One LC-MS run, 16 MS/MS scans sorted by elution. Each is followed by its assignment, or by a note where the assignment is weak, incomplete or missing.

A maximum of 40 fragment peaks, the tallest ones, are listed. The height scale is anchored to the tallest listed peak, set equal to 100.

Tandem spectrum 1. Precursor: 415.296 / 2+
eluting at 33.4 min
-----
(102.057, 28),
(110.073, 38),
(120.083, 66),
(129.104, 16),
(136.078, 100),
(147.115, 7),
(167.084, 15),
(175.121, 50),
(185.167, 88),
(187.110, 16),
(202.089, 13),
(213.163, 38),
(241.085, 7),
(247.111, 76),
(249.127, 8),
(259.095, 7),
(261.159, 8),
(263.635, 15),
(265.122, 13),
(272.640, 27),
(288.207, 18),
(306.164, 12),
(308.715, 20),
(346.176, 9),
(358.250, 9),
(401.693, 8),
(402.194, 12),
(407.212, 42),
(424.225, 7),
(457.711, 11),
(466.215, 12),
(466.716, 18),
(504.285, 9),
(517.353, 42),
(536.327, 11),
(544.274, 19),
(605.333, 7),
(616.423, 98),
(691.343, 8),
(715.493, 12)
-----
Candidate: LVVTLKR via the M+1 peak
Posterior probability: 95%
Close rivals: n/a
Explained intensity: 35% | Protein: Large ribosomal subunit protein uL30 (rpmD, A0A1D2L5G8) | Organism: Brochothrix thermosphacta
Peaks accounted for:
  616.423 y5
  185.167 a2
  175.121 y1
  517.353 y4
  213.163 b2
  308.715 y5^2
  715.493 y6
  358.250 y6^2

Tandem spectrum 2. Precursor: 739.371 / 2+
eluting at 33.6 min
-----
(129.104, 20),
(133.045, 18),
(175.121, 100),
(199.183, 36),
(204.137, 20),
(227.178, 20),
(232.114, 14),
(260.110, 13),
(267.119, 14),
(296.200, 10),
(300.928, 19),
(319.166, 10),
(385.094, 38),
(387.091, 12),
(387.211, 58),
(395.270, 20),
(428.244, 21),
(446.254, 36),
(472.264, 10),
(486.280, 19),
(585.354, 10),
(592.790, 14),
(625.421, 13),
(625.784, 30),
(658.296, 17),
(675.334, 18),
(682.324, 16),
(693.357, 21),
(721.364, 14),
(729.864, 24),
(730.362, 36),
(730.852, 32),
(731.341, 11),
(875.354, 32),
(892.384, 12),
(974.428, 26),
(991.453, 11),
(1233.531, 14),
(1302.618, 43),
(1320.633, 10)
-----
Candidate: IIC[+57.0215]VVGC[+57.0215]GGDRDR via the M+1 peak
Posterior probability: 99%
Close rivals: n/a
Explained intensity: 70% | Protein: UDP-N-acetylmuramoyl-L-alanyl-D-glutamate--2,6-diaminopimelate ligase (murE, A0A1D2LWG4) | Organism: Brochothrix thermosphacta
Peaks accounted for:
  175.121 y1
  387.211 b3
  1302.618 b12
  199.183 a2
  446.254 y3
  730.362 precursor-NH3^2
  875.354 y8-NH3
  625.784 y11^2
  974.428 y9-NH3
  729.864 precursor-H2O^2
  428.244 y3-H2O
  227.178 b2
  486.280 b4
  133.045 imm. C(cam)
  675.334 y6
  658.296 y6-NH3
  682.324 y12^2
  232.114 internal C[+57.0215]V-CO
  1233.531 y11-NH3
  260.110 internal C[+57.0215]V
  892.384 y8
  991.453 y9
  472.264 internal IC[+57.0215]VV
  585.354 b5

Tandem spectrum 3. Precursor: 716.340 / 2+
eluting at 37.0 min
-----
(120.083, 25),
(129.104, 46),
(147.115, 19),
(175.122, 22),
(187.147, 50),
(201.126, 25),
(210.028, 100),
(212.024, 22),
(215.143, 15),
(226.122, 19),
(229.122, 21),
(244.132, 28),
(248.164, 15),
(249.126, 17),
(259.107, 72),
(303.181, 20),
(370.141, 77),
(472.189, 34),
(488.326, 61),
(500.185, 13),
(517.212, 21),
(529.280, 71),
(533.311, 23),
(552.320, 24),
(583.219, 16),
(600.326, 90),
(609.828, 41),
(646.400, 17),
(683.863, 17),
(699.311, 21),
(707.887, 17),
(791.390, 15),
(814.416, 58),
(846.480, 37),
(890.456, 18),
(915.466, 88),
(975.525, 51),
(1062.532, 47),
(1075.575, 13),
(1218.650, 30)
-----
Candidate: SD[-18.0106]GQFTVDAPEQR
Posterior probability: 50%
Close rivals: S[-18.0106]DGQFTVDAPEQR [40%]
Same sequence; the site is what is uncertain.
Protein: Transketolase (tkt, A0A1D2K664) | Organism: Brochothrix thermosphacta
Peaks accounted for for the first candidate:
  915.466 y8
  370.141 b4
  529.280 y4
  814.416 y7
  1062.532 y9
  120.083 imm. F
  175.122 y1
  517.212 b5
  303.181 y2
  500.185 b5-NH3

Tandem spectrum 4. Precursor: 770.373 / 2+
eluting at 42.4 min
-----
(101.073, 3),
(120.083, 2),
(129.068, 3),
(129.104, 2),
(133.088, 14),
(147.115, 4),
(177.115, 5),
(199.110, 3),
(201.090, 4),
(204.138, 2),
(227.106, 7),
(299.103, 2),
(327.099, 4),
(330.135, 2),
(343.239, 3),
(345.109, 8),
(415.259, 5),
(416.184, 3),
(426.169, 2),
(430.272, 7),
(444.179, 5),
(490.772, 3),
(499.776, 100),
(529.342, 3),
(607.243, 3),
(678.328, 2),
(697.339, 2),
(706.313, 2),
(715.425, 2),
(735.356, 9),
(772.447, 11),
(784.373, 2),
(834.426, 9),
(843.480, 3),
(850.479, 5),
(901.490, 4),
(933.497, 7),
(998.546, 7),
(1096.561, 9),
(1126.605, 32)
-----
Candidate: N[+0.9840]GGDVYVVGC[+57.0215]TNVGK
Posterior probability: 95%
Close rivals: n/a
Explained intensity: 23% | Protein: Potassium-dependent GTPase involved in ribosome 30S assembly (yqeH, A0A1D2KYZ3) | Organism: Brochothrix thermosphacta
Peaks accounted for:
  834.426 y8
  735.356 y7
  1096.561 y10
  345.109 b4
  933.497 y9
  444.179 b5
  147.115 y1
  327.099 b4-H2O
  416.184 a5
  607.243 b6
  706.313 b7
  204.138 y2
  678.328 y6
  426.169 b5-H2O
  129.104 y1-H2O

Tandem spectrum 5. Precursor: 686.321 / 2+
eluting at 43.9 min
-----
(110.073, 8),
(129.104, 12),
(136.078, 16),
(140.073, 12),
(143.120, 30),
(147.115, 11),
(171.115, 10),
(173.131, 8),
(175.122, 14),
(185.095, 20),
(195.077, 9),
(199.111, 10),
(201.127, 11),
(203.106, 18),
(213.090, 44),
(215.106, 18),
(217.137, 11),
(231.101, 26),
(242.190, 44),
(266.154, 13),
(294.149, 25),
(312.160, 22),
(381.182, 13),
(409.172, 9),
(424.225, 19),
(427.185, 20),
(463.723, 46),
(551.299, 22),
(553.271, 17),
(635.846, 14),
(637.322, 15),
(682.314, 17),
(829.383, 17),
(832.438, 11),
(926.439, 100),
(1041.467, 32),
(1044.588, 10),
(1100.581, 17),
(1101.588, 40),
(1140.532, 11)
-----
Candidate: ETVDPFEEGGYK via the M+1 peak
Posterior probability: 99%
Close rivals: n/a
Explained intensity: 57% | Protein: Cytochrome bb' ubiquinol oxidase (Subunit I) (cydA, A0A1D2KF79) | Organism: Brochothrix thermosphacta
Peaks accounted for:
  926.439 y8
  463.723 y8^2
  213.090 b2-H2O
  1041.467 y9
  231.101 b2
  312.160 b3-H2O
  427.185 b4-H2O
  424.225 y4
  215.106 internal VD
  203.106 a2
  829.383 y7
  682.314 y6
  553.271 y5
  136.078 imm. Y
  129.104 y1-H2O
  201.127 internal TV
  1140.532 y10
  147.115 y1
  173.131 internal TV-CO

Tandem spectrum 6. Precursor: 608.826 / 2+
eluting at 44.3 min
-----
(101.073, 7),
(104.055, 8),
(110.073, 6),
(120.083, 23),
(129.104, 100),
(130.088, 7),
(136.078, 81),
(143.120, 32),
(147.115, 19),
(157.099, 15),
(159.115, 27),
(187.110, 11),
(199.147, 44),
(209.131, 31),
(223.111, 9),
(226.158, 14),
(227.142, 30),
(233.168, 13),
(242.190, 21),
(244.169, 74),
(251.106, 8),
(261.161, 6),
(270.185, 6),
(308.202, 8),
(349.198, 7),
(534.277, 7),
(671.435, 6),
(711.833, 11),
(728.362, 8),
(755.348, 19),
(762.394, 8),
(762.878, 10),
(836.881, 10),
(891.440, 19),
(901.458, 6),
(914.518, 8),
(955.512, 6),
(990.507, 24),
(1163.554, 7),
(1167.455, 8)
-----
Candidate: [+26.0157]-VTVEEVNAAMK
Posterior probability: 80%
Close rivals: n/a
Peaks accounted for:
  129.104 y1-H2O
  199.147 a2
  209.131 b2-H2O
  227.142 b2
  990.507 y9
  147.115 y1
  891.440 y8
  104.055 imm. M
  762.394 y7
  308.202 b3-H2O
  534.277 y5
  130.088 y1-NH3
  349.198 y3

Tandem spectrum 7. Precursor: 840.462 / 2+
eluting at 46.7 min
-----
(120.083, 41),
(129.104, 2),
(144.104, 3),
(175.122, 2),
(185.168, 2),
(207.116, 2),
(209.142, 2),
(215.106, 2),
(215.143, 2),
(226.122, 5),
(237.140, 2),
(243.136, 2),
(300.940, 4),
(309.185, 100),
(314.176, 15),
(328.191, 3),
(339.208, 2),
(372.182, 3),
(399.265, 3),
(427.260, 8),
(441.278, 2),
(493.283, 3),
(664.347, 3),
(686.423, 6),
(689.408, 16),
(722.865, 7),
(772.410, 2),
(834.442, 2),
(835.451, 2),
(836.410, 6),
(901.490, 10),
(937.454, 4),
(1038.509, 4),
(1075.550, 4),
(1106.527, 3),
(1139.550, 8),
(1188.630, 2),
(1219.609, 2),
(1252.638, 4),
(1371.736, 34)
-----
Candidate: VDVIITTTGDGM[+15.9949]TLAR via the M+1 peak
Posterior probability: 90%
Close rivals: n/a
Explained intensity: 20%
Peaks accounted for:
  314.176 b3
  1139.550 y11
  427.260 b4
  836.410 y8
  937.454 y9
  1252.638 y12
  1075.550 y11-CH4SO
  1038.509 y10
  664.347 y6
  399.265 a4
  1219.609 b12
  215.106 b2
  175.122 y1
  772.410 y8-CH4SO

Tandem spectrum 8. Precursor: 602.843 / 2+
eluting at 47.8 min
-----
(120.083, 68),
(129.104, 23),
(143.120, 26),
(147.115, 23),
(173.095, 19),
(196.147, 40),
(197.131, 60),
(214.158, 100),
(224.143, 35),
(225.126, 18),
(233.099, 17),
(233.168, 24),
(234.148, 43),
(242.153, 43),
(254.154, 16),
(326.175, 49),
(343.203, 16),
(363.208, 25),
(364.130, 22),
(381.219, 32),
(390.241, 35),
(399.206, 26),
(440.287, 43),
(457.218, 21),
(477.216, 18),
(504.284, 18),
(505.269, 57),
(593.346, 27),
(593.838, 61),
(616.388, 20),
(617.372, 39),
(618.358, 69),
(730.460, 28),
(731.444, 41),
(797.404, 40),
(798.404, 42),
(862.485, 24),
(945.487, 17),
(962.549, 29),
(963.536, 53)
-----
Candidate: QLTMIIN[+0.9840]GVSK
Posterior probability: 98%
Close rivals: n/a
Explained intensity: 52% | Protein: Aminotransferase (aspB, A0A1D2K806) | Organism: Brochothrix thermosphacta
Peaks accounted for:
  214.158 a2
  618.358 y6
  593.838 precursor-H2O^2
  505.269 y5
  963.536 y9
  326.175 b3-NH3
  234.148 y2
  242.153 b2
  731.444 y7
  224.143 b2-H2O
  390.241 y4
  862.485 y8
  147.115 y1
  129.104 y1-H2O
  457.218 b4-NH3
  225.126 b2-NH3
  233.099 internal TM
  343.203 b3

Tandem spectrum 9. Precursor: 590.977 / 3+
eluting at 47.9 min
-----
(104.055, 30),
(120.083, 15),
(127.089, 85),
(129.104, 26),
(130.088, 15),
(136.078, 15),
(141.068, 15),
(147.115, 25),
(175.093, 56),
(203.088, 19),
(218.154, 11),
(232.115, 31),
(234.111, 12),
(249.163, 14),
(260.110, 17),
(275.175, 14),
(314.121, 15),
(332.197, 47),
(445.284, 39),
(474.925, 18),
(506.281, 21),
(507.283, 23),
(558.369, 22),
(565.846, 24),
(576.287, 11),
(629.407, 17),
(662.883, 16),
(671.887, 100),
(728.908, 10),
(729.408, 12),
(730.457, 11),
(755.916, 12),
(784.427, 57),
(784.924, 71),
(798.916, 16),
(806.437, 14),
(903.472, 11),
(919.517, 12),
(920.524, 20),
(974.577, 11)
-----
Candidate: AMEN[-17.0265]PDRPFTAIIGGAK
Posterior probability: 60%
Close rivals: n/a
Peaks accounted for:
  671.887 y13^2
  784.924 y15^2
  175.093 a2
  332.197 y4
  445.284 y5
  104.055 imm. M
  129.104 y1-H2O
  147.115 y1
  565.846 y11^2
  558.369 y6
  203.088 b2
  629.407 y7
  662.883 y13-H2O^2
  120.083 imm. F
  130.088 y1-NH3
  314.121 b3-H2O
  275.175 y3
  974.577 y10
  730.457 y8
  218.154 y2

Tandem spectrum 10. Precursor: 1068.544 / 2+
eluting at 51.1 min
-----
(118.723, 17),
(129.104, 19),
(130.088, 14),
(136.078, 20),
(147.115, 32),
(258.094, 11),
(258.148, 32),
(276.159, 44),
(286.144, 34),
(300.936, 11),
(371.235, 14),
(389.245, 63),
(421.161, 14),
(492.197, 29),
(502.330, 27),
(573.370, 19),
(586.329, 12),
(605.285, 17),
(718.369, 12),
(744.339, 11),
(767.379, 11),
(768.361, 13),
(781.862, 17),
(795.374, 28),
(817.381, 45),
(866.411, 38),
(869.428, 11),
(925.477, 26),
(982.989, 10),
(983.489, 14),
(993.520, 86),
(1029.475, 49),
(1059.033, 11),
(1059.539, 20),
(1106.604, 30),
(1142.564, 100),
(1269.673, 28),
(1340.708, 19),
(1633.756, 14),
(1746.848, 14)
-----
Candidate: VADIGSDHAYLPC[+57.0215]YAIIEK via the M+1 peak
Posterior probability: 99%
Close rivals: n/a
Explained intensity: 93% | Protein: tRNA (Adenine(22)-N(1))-methyltransferase (trmK, A0A1D2KNF6) | Organism: Brochothrix thermosphacta
Peaks accounted for:
  1142.564 b11
  993.520 y8
  389.245 y3
  1029.475 b10
  817.381 b15^2
  276.159 y2
  866.411 b9
  286.144 b3
  147.115 y1
  258.148 a3
  1106.604 y9
  492.197 internal PC[+57.0215]YA
  795.374 b8
  1269.673 y10
  502.330 y4
  925.477 y16^2
  1059.539 precursor-H2O^2 M+1
  136.078 imm. Y
  1340.708 y11
  573.370 y5
  129.104 y1-H2O
  605.285 internal PC[+57.0215]YAI
  781.862 b14^2
  1633.756 b15
  421.161 internal PC[+57.0215]Y
  130.088 y1-NH3
  1746.848 b16
  983.489 y17^2 M+1
  371.235 y3-H2O
  718.369 internal PC[+57.0215]YAII
  767.379 a8
  1059.033 precursor-H2O^2
  258.094 internal PC[+57.0215]
  982.989 y17^2

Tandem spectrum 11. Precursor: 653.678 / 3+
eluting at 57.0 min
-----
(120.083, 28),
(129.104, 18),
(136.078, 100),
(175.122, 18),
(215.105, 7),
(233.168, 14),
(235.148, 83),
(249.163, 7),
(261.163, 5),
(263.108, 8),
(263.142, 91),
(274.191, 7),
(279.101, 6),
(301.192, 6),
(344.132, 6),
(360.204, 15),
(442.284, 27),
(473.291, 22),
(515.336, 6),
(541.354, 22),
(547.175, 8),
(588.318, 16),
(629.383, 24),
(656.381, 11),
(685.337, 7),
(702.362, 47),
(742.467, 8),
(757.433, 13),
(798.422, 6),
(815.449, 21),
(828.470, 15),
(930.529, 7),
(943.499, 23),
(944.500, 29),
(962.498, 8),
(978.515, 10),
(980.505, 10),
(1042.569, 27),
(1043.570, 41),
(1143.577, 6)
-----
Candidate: FIKPMDFTYLNDLANR via the M+1 peak
Posterior probability: 99%
Close rivals: n/a
Explained intensity: 52% | Protein: 1-deoxy-D-xylulose-5-phosphate synthase (dxs, A0A2X0QWQ0) | Organism: Brochothrix thermosphacta
Peaks accounted for:
  136.078 imm. Y
  235.148 b4-NH3^2
  702.362 y6
  120.083 imm. F
  473.291 y4
  815.449 y7
  175.122 y1
  588.318 y5
  360.204 y3
  233.168 a2
  978.515 y8
  980.505 b8
  263.108 internal DF
  962.498 b8-H2O
  685.337 y6-NH3
  344.132 internal PMD
  1143.577 b9
  798.422 y7-NH3
  261.163 b2

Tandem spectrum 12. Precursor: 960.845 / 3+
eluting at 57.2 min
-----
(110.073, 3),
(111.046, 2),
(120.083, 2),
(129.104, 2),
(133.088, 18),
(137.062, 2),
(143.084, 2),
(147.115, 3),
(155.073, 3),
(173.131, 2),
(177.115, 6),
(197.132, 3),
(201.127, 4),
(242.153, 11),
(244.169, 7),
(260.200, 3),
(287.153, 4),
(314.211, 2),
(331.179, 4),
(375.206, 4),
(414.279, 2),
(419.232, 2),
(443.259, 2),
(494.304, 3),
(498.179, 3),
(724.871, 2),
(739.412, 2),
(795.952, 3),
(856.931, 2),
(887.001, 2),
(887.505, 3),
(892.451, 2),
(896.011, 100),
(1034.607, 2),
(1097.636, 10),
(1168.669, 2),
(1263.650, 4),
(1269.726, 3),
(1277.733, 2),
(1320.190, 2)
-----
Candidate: AAVLN[+0.9840]DLHFESLHYTAPGTDLTVGLPK
Posterior probability: 75%
Close rivals: n/a
Peaks accounted for:
  242.153 b3
  1097.636 y11
  244.169 y2
  1263.650 y23^2
  147.115 y1
  110.073 imm. H
  1269.726 y13
  724.871 b13^2
  129.104 y1-H2O
  314.211 internal LTV
  1168.669 y12
  143.084 b2
  1320.190 y24^2
  120.083 imm. F
  892.451 b16^2
  856.931 b15^2
  414.279 y4

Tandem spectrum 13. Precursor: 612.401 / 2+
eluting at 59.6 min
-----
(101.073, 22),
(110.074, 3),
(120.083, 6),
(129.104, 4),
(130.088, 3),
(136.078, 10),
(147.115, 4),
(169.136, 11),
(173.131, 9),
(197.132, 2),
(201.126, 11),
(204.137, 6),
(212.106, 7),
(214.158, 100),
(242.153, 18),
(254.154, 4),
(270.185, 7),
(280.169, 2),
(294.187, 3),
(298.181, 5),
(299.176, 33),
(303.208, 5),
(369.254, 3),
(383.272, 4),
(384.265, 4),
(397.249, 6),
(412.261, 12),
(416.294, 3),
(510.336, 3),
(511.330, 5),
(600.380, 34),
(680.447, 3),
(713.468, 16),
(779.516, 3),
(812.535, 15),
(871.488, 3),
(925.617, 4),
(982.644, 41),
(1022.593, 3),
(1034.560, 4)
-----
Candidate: [+57.0215]-AIGLVLPSLVGK
Posterior probability: 65%
Close rivals: n/a
Peaks accounted for:
  214.158 a2
  982.644 y10
  600.380 y6
  299.176 b3
  101.073 a1
  242.153 b2
  713.468 y7
  812.535 y8
  412.261 b4
  201.126 internal SL
  173.131 internal SL-CO
  270.185 internal GLV
  397.249 internal VLPS
  204.137 y2
  511.330 b5
  298.181 internal LPS
  303.208 y3
  925.617 y9
  383.272 internal IGLV
  129.104 y1-H2O
  147.115 y1
  384.265 a4
  130.088 y1-NH3
  416.294 y4
  280.169 internal LPS-H2O

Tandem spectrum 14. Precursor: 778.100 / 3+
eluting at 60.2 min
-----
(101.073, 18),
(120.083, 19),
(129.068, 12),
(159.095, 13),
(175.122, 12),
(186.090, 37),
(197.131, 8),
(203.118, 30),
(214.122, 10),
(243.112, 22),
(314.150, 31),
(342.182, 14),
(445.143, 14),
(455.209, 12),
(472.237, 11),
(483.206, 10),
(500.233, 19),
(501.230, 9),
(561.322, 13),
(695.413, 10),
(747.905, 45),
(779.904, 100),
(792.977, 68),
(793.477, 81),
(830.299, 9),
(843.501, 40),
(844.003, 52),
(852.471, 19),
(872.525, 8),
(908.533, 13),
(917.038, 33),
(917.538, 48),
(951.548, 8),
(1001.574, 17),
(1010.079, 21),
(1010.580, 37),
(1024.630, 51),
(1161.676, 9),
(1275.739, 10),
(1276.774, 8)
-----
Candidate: AGGQWFTPVINHPEVAILGIGR
Posterior probability: 90%
Close rivals: n/a
Explained intensity: 67% | Cleavage: one end was not made by the enzyme
Peaks accounted for:
  793.477 y15^2 M+1
  792.977 y15^2
  844.003 y16^2 M+1
  1024.630 y10
  917.538 y17^2 M+1
  843.501 y16^2
  186.090 b3
  1010.580 y18^2 M+1
  917.038 y17^2
  314.150 b4
  243.112 internal GGQ
  1010.079 y18^2
  500.233 b5
  120.083 imm. F
  101.073 a2
  1001.574 y18-NH3^2
  159.095 imm. W
  561.322 internal PVINH
  129.068 b2
  175.122 y1
  472.237 a5
  1275.739 y12
  483.206 b5-NH3

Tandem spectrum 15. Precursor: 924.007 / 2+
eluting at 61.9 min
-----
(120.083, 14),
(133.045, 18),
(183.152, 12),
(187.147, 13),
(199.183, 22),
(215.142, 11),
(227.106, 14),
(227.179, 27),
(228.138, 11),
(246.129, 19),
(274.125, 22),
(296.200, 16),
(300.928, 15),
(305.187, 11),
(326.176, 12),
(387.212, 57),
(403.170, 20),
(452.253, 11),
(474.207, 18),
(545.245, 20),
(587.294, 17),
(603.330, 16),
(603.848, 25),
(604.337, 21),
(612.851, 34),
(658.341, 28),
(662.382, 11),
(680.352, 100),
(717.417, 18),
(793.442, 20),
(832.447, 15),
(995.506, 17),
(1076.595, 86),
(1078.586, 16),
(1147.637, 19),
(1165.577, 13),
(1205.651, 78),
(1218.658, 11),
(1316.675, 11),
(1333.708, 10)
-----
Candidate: no reliable match

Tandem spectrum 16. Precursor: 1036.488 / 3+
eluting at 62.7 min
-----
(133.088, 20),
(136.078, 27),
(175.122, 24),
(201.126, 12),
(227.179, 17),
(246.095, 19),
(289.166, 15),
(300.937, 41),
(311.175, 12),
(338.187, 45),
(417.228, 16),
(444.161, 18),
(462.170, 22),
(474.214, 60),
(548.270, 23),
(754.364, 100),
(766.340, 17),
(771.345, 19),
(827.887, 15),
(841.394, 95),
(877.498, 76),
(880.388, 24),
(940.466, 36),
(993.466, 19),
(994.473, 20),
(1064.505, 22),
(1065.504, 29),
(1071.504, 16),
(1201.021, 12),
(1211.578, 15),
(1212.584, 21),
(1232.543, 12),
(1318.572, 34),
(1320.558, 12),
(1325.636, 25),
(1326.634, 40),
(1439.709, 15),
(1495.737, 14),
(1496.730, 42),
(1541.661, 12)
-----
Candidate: AGSIFGSSVNADDSYSLVSC[+57.0215]M[+15.9949]VSPGFDYR via the M+3 peak
Posterior probability: 50%
Close rivals: AGSIFGSSVN[+0.9840]ADDSYSLVSC[+57.0215]M[+15.9949]VSPGFDYR via the M+2 peak [10%]
The extra dalton could be deamidation or an isotope peak.
Peaks accounted for for the first candidate:
  754.364 y6
  841.394 y7
  338.187 y2
  940.466 y8
  136.078 imm. Y
  175.122 y1
  1541.661 b16-NH3
  311.175 b4-H2O

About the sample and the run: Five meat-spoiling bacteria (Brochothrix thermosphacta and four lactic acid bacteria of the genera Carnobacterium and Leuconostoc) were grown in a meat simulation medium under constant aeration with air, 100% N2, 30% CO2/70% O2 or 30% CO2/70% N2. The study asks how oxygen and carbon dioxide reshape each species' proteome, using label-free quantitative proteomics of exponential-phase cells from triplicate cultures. Sample details: material: bacterial cells; medium: meat simulation medium; time: exponential growth phase. enzyme=trypsin. These are HCD spectra acquired on Q Exactive HF-X.